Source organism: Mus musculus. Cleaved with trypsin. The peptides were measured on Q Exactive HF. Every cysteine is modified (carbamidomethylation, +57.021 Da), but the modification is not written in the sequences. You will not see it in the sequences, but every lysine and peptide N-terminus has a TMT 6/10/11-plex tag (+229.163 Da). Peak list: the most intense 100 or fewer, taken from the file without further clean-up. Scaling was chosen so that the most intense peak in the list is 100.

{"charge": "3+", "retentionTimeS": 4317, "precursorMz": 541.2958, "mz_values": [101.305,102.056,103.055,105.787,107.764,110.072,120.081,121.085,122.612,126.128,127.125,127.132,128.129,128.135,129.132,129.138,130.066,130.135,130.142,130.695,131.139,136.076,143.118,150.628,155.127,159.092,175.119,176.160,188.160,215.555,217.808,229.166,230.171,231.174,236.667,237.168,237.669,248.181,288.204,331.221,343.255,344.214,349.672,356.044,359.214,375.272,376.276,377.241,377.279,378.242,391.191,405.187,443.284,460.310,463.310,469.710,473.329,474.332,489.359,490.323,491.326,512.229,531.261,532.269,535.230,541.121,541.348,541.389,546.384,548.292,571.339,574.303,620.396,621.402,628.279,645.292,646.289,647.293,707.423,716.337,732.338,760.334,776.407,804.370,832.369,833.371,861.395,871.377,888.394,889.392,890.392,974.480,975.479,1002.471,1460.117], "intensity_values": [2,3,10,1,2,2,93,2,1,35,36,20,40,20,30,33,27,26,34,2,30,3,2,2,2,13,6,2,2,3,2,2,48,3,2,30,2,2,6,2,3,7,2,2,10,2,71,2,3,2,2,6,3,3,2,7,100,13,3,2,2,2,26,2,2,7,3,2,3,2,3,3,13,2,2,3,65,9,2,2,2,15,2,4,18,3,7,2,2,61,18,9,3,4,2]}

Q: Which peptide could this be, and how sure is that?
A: EGDDWGIFPK [99%]

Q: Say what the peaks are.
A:
102.06 → immonium E
120.08 → immonium F
121.09 → immonium F M+1
126.13 → reporter
127.13 → reporter
127.13 → reporter
128.13 → reporter
128.14 → reporter
129.13 → reporter
129.14 → reporter
130.14 → reporter
130.14 → reporter
131.14 → reporter
159.09 → immonium W
230.17 → cleaved tag
231.17 → cleaved tag M+1
237.17 → y2++
237.67 → y2++ M+1
331.22 → a1
359.21 → b1
376.28 → y1
377.28 → y1 M+1
473.33 → y2
474.33 → y2 M+1
531.26 → b3
532.27 → b3 M+1
620.40 → y3
621.40 → y3 M+1
628.28 → b4-H2O
646.29 → b4
647.29 → b4 M+1
804.37 → a5
832.37 → b5
833.37 → b5 M+1
861.40 → a6
871.38 → b6-H2O
889.39 → b6
890.39 → b6 M+1
974.48 → a7
975.48 → a7 M+1
1002.47 → b7

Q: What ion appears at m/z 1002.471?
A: Ion: b7. m/z: 1002.471. Corresponds to the first 7 residues (EGDDWGI), charge 1+.

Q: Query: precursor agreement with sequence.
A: Since the calculated m/z is 541.2924, the error works out to +6.3 ppm.

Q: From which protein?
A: Peptidyl-prolyl cis-trans isomerase D (Ppid, Q9CR16), residues 186 to 195.